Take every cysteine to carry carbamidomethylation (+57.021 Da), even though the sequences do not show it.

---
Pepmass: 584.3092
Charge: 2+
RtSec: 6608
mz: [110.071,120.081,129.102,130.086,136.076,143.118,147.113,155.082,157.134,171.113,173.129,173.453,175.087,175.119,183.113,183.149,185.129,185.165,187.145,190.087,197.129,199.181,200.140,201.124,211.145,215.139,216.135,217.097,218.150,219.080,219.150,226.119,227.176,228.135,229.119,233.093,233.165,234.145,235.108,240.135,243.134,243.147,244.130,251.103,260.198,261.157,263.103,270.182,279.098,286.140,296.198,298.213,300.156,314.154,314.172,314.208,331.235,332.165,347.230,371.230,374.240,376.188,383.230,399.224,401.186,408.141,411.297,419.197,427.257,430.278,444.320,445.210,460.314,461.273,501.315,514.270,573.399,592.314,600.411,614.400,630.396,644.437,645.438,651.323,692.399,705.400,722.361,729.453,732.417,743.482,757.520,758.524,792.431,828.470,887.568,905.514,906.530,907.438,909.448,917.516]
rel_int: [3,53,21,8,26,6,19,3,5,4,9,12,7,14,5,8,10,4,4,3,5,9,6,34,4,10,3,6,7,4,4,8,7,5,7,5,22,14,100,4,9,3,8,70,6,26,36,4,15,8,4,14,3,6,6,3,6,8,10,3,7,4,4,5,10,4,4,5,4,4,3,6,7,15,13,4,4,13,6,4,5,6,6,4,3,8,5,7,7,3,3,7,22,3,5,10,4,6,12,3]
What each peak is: y1 = 147.113, y2 = 261.157, y3 = 374.240, y4 = 461.273, y5 = 592.314, y6 = 705.400, y7 = 792.431, y8 = 905.514, b2 = 263.103, b3 = 376.188, y1-18 = 129.102, y1-17 = 130.086, y2-18 = 243.147, y2-17 = 244.130, b4-18 = 445.210, a2 = 235.108, internal LSL-18 = 296.198, internal SLM-18 = 314.154, internal LSL = 314.208, internal SLM = 332.165, internal SLMS = 419.197, Imm-F = 120.081
First choice: DFLSLMSINK
Match probability: 99%
Close rivals: -
Elemental formula: C52H86N12O16S; Theoretical neutral mass: 1166.6005 Da; Precursor error: +2.8 ppm; Intensity explained: 39%; Backbone bonds with an ion: 8 of 9; Protein: Transcription-repair-coupling factor (mfd, D5RE56); Residues: 187-196; Organism: Fusobacterium nucleatum; Observed mass: 1166.604 Da; Order not fixed by the main ion series: D1-F2
Likely interfering peptide: DYELALLLSK (2+, m/z 582.83): y2 = 234.145, b2 = 279.098, y3 = 347.230, b3 = 408.141, y4 = 460.314, y5 = 573.399, y6 = 644.437, y7 = 757.520

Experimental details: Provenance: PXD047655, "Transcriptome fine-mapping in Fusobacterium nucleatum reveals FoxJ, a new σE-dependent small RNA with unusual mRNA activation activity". The biological source of the sample is Fusobacterium nucleatum subsp. nucleatum ATCC 23726. The sample: strain: ATCC 23726; material: cells; genome: NZ_CP028109.1. Digest: trypsin. Spectra were recorded on Orbitrap Fusion using HCD fragmentation.